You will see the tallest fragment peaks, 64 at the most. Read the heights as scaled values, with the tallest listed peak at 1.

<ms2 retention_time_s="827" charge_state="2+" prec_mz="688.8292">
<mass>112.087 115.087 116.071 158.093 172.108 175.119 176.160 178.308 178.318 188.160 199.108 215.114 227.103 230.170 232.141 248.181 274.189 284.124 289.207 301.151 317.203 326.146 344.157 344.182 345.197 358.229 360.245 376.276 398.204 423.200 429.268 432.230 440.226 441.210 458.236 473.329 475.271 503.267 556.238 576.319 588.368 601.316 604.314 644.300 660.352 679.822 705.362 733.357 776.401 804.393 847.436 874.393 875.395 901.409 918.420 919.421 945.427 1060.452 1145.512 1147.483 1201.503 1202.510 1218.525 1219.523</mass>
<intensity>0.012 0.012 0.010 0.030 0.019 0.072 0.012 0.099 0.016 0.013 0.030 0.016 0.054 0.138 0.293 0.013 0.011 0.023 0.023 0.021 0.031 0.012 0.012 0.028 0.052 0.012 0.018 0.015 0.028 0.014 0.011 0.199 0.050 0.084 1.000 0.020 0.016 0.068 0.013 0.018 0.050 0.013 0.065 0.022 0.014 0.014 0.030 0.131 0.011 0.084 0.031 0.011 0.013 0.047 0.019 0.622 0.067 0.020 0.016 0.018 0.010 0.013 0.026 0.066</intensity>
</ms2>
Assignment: (+229.16)-SDATEADPEGR
Estimated confidence: secure, 99%
PTMs: a TMT 6/10/11-plex tag on the N-terminus
Formula: C52[13C]4H90N15[15N]O24
Precursor error: +1.5 ppm
Matched intensity: 82%
Backbone bonds with an ion: 9 of 10
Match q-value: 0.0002
Species: Arabidopsis thaliana
Identified fragments:
175.119 → y1
232.141 → y2
458.236 → y4
644.300 → y6
874.393 → y8
945.427 → y9
1060.452 → y10
317.203 → b1
432.230 → b2
503.267 → b3
604.314 → b4
733.357 → b5
804.393 → b6
919.421 → b7
1145.512 → b9
158.093 → y1-NH3
215.114 → y2-NH3
344.157 → y3-NH3
440.226 → y4-H2O
441.210 → y4-NH3
556.238 → y5-NH3
901.409 → b7-H2O
289.207 → a1
475.271 → a3
576.319 → a4
705.362 → a5
776.401 → a6
679.822 → p-H2O++
199.108 → internal-PE-CO
227.103 → internal-PE
284.124 → internal-ADP
112.087 → imm. R-NH3
230.170 → cleaved tag

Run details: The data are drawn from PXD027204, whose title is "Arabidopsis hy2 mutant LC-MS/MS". Source organism: Arabidopsis thaliana. Enzyme used for proteolysis: trypsin. The spectra come from Orbitrap Fusion Lumos, and fragmentation was by HCD.